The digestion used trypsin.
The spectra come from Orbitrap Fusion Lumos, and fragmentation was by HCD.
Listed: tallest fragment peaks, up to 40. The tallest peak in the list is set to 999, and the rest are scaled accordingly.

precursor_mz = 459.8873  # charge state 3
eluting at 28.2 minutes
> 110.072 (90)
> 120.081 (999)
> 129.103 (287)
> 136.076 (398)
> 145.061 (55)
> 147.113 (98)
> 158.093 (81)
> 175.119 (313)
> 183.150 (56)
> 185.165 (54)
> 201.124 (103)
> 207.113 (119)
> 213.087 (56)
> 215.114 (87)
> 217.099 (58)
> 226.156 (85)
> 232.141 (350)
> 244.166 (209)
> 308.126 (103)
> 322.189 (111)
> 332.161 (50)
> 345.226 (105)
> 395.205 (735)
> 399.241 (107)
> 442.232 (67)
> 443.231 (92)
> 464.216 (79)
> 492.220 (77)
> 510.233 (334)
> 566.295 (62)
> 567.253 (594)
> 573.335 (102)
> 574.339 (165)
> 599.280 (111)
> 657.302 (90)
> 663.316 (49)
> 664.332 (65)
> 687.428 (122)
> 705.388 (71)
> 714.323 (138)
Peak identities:
175.12,y1
232.14,y2
395.21,y3
510.23,y4
657.30,y5
464.22,b3
158.09,y1-NH3
215.11,y2-NH3
492.22,y4-H2O
332.16,b2-NH3
145.06,internal-GS
120.08,immonium F
136.08,immonium Y
Top candidate: [+57.0215]-YKDIGSFDYGR - 45% / YKDIGSFD[+57.0215]YGR - 15% / YKD[+57.0215]IGSFDYGR - 5% / YK[+57.0215]DIGSFDYGR - 5%
The fragments leave the site open.
Measured neutral mass: 1376.640 Da